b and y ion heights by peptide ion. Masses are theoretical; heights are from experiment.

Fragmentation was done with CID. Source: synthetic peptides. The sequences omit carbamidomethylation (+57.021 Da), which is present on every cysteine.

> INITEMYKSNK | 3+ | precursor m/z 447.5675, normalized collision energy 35
131.081 1 y2++
147.113 1 y1
228.134 14 b2
238.645 1 y4++
261.156 1 y2
320.177 1 y5++
341.218 3 b3
348.188 1 y3
385.697 4 y6++
442.266 21 b4
450.218 2 y7++
476.283 1 y4
497.257 1 b8++
500.742 31 y8++
540.773 2 b9++
557.284 100 y9++
571.309 1 b5
597.795 1 b10++
614.306 71 y10++
639.346 1 y5
702.349 1 b6
770.387 1 y6
865.412 1 b7
899.429 1 y7
993.507 1 b8
1000.477 1 y8

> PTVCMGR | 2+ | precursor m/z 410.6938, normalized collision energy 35
175.119 2 y1
199.108 25 b2
232.140 5 y2
262.109 3 y4++
298.176 3 b3
311.644 3 y5++
362.167 2 y6++
363.181 11 y3
458.207 3 b4
523.212 55 y4
589.247 1 b5
622.280 100 y5
646.269 1 b6
723.328 40 y6

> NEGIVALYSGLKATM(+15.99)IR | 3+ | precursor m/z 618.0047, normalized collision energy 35
175.119 1 y1
218.123 1 y3++
244.093 10 b2
288.203 1 y2
301.114 11 b3
304.165 1 y5++
368.213 1 y6++
414.198 14 b4
424.755 1 y7++
435.238 1 y3
453.266 3 y8++
496.781 3 y9++
513.267 5 b5
536.286 2 y4
578.313 10 y10++
584.304 3 b6
607.323 5 y5
623.346 1 b12++
634.855 8 y11++
658.864 2 b13++
670.374 28 y12++
697.388 1 b7
709.388 1 b14++
719.908 95 y13++
735.418 1 y6
776.450 12 y14++
804.961 100 y15++
839.448 1 b16++
848.502 1 y7
860.451 2 b8
869.482 7 y16++
905.524 1 y8
947.483 1 b9
992.556 1 y9
1004.505 1 b10
1117.589 1 b11
1245.684 1 b12
1316.721 1 b13

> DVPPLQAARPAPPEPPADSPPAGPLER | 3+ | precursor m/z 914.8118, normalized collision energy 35
304.162 1 y2
312.155 1 b3
370.208 1 y7++
409.208 1 b4
417.246 1 y3
418.735 7 y8++
474.767 1 b9++
514.298 1 y4
519.764 1 y10++
522.292 1 b5
523.293 1 b10++
558.812 1 b11++
571.320 2 y5
603.809 2 y12++
607.338 2 b12++
642.357 1 y6
650.351 5 b6
652.336 97 y13++
655.864 1 b13++
720.386 19 b14++
721.388 8 b7
739.410 3 y7
768.912 3 b15++
792.425 6 b8
813.910 100 y16++
817.438 1 b16++
836.462 18 y8
897.955 59 y18++
923.495 15 y9
948.526 38 b9
1011.524 15 y20++
1038.521 5 y10
1047.042 21 y21++
1109.559 1 y11
1116.616 40 b11
1163.595 1 b24++
1206.611 5 y12
1213.669 1 b12
1220.137 1 b25++
1303.664 24 y13
1310.722 1 b13
1432.707 1 y14
1439.764 45 b14
1529.759 1 y15
1536.817 1 b15
1626.812 1 y16
1704.907 1 b17
1819.934 1 b18
1906.966 2 b19

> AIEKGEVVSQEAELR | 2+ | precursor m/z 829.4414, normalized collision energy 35
288.203 12 y2
314.171 3 b3
364.203 1 b7++
417.246 5 y3
442.266 4 b4
457.253 1 b9++
466.246 1 y8++
488.283 12 y4
499.287 4 b5
521.282 1 b10++
617.325 12 y5
621.322 1 b12++
628.330 15 b6
672.859 36 y12++
727.398 25 b7
737.381 38 y13++
742.386 1 b14++
745.384 12 y6
793.923 5 y14++
832.416 3 y7
913.499 5 b9
931.484 64 y8
1030.553 39 y9
1041.557 6 b10
1159.595 21 y10
1170.600 7 b11
1216.617 100 y11
1241.637 7 b12
1344.712 7 y12
1370.680 10 b13
1473.754 3 y13
1483.764 5 b14

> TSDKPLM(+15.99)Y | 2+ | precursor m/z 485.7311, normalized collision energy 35
182.081 49 y1
189.087 27 b2
265.134 2 b5++
304.114 11 b3
329.117 23 y2
334.178 1 y5++
391.691 1 y6++
395.194 95 b7++
432.209 13 b4
435.207 3 y7++
442.201 5 y3
529.262 1 b5
539.253 26 y4
642.346 30 b6
667.348 18 y5
782.375 72 y6
789.381 100 b7
869.407 9 y7

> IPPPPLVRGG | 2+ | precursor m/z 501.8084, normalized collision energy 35
211.144 18 b2
251.161 1 y5++
289.162 1 y3
299.687 3 y6++
308.197 2 b3
348.214 10 y7++
396.740 92 y8++
405.250 1 b4
435.782 1 b8++
445.266 100 y9++
464.292 3 b9++
598.367 4 y6
615.386 1 b6
695.420 7 y7
714.455 1 b7
792.473 71 y8
870.556 1 b8
889.525 1 y9

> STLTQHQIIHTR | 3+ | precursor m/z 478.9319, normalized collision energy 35
175.119 1 y1
189.087 5 b2
207.116 1 y3++
263.658 1 y4++
276.167 1 y2
302.171 1 b3
320.200 1 y5++
384.230 2 y6++
398.701 1 b7++
403.219 2 b4
413.226 8 y3
452.759 7 y7++
455.243 3 b8++
511.785 1 b9++
516.789 6 y8++
526.310 7 y4
531.277 1 b5
567.312 33 y9++
580.315 1 b10++
623.854 100 y10++
630.838 1 b11++
639.394 3 y5
668.336 1 b6
674.378 4 y11++
767.452 1 y6
796.395 1 b7
904.511 1 y7
909.479 1 b8
1022.563 1 b9
1032.570 1 y8

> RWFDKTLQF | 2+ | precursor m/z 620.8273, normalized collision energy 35
294.145 18 y2
303.145 1 b4++
343.188 13 b2
367.193 1 b5++
376.203 1 y6++
407.229 5 y3
417.716 5 b6++
474.259 12 b7++
490.256 32 b3
508.277 6 y4
538.288 44 b8++
542.777 1 y8++
605.283 100 b4
636.372 34 y5
733.378 43 b5
751.398 8 y6
834.426 16 b6
898.467 2 y7
947.510 77 b7
1075.568 2 b8
1084.546 6 y8

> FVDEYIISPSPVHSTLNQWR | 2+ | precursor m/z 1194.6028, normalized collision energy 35
361.198 2 y2
362.171 2 b3
489.257 3 y3
491.214 2 b4
603.300 5 y4
619.325 3 y10++
654.277 6 b5
711.368 5 y12++
716.384 4 y5
754.884 9 y13++
767.361 12 b6
786.391 1 b14++
817.432 8 y6
880.445 6 b7
893.457 1 b16++
904.464 24 y7
949.500 18 y16++
950.478 4 b17++
967.477 5 b8
1014.507 27 b18++
1041.522 23 y8
1064.530 1 b9
1107.547 1 b19++
1140.591 1 y9
1151.562 3 b10
1237.644 22 y10
1248.615 1 b11
1324.676 8 y11
1347.683 2 b12
1421.728 100 y12
1484.742 10 b13
1508.760 95 y13
1571.774 3 b14
1621.844 32 y14
1672.822 2 b15
1734.929 7 y15
1785.906 3 b16
1897.992 1 y16
1899.949 2 b17

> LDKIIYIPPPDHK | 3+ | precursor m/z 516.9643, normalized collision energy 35
147.113 1 y1
200.103 1 y3++
229.118 5 b2
284.172 8 y2
292.194 1 b5++
297.156 2 y5++
345.682 100 y6++
357.213 1 b3
373.726 8 b6++
402.224 6 y7++
430.268 30 b7++
470.297 2 b4
478.794 14 b8++
483.756 3 y8++
496.251 8 y4
540.298 1 y9++
583.381 4 b5
593.304 24 y5
596.840 2 y10++
633.361 4 b11++
660.887 17 y11++
690.357 93 y6
701.890 2 b12++
718.401 14 y12++
746.445 45 b6
803.441 1 y7
859.529 65 b7
966.504 1 y8
1053.634 1 b9

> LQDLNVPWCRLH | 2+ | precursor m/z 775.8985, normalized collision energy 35
242.150 1 b2
269.161 1 y2
357.177 6 b3
425.262 5 y3
434.716 1 y6++
470.261 2 b4
484.250 1 y7++
541.272 1 y8++
584.304 3 b5
585.293 5 y4
597.814 10 y9++
641.822 1 b10++
655.327 11 y10++
683.372 17 b6
698.364 2 b11++
719.356 2 y11++
771.372 1 y5
780.425 1 b7
868.425 100 y6
966.504 1 b8
967.493 10 y7
1081.536 9 y8
1126.535 1 b9
1194.620 3 y9
1282.636 2 b10
1309.647 3 y10
1395.720 13 b11